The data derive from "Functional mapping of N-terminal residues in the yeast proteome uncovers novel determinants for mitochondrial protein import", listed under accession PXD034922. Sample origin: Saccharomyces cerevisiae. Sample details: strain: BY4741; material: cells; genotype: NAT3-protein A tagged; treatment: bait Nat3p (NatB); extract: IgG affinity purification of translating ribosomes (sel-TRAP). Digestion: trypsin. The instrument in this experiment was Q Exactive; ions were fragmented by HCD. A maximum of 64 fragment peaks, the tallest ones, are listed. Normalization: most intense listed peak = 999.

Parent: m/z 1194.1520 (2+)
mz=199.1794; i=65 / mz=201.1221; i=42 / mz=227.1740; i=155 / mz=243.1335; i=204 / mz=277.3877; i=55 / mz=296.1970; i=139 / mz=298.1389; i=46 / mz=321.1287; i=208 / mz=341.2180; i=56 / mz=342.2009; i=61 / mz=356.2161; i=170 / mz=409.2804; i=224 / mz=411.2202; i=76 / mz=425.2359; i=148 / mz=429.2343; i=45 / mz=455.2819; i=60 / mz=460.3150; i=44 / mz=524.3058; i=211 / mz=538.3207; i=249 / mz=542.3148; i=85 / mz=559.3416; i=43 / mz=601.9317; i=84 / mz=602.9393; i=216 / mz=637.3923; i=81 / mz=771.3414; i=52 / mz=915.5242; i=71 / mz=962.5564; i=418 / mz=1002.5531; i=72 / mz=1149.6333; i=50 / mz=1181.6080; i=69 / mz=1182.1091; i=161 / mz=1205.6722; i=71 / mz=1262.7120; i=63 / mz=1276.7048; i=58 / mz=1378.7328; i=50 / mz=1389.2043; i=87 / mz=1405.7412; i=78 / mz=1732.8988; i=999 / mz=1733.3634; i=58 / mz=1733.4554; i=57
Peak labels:
460.3150	y4
962.5564	y8
1205.6722	y11 +GSV
1276.7048	y12 +A
1405.7412	y13 +E
1732.8988	y16 +PTE
227.1740	b2 +IL
356.2161	b3 +E
455.2819	b4 +V
542.3148	b5 +S
524.3058	b5-H2O
637.3923	b6-H2O
199.1794	a2
201.1221	internal-SI
243.1335	internal-LE
342.2009	internal-LEV
429.2343	internal-LEVS
Proposed sequence: ILEVSIPTEEAGSVPEIYSLLK
Probability correct: 90%
Formula: C109H179N23O36
Monoisotopic mass: 2386.2883 Da
Precursor error: +0.5 ppm
Backbone bonds with an ion: 10 of 21
Protein's organism: Saccharomyces cerevisiae
Neutral mass: 2386.289 Da